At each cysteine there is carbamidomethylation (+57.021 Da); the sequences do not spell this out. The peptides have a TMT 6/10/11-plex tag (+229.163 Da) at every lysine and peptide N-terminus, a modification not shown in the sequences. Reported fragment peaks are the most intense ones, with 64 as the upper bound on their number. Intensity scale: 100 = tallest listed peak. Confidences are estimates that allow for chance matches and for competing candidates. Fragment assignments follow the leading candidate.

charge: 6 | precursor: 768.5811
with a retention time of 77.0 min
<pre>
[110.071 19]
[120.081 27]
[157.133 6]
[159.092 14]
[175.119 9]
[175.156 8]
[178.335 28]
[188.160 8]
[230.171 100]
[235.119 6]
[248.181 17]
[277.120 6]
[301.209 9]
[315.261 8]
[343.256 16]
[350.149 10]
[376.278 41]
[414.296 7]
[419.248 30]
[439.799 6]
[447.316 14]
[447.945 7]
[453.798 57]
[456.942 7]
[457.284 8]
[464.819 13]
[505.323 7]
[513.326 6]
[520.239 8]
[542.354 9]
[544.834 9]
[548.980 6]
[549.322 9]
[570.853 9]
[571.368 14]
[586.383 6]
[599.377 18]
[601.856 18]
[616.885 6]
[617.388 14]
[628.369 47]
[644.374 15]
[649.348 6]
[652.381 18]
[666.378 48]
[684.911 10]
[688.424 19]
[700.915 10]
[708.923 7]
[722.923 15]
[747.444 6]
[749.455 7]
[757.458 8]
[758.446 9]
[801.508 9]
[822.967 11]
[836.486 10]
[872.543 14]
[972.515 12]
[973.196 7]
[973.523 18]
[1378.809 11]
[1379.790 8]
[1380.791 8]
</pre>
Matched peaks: {"376.278": "y1", "447.316": "y2", "549.322": "b3", "453.798": "b4^2", "570.853": "b6^2", "628.369": "b7^2", "419.248": "b7^3", "684.911": "b8^2", "456.942": "b8^3", "758.446": "b9^2", "822.967": "b10^2", "548.980": "b10^3", "617.388": "y4-64", "688.424": "y5-64", "801.508": "y6-64", "872.543": "y7-64", "350.149": "internal-PHD", "110.071": "imm H", "120.081": "imm F", "230.171": "tag ion"}
Proposed sequence: YGVKPHDIFEANDLFENTNHTQVQSTLLALASM[Oxidation]AK, fairly confident, 90%
Modifications: oxidation on M33; Formula: C197[13C]12H328N49[15N]3O62S; Calculated monoisotopic mass: 4605.4146 Da; Mass error: +6.1 ppm; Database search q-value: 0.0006; Organism: Homo sapiens; Observed mass: 4605.443 Da; Residues whose order the peaks leave open: Y1-V3, P5-H6, A11-M33

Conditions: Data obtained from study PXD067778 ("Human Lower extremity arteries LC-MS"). Sample organism: Homo sapiens. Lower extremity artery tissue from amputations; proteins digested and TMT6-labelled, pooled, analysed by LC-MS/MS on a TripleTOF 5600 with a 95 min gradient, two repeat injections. The sample: material: lower extremity artery. Proteins were digested with trypsin. MS/MS on TripleTOF 5600, fragmentation by HCD.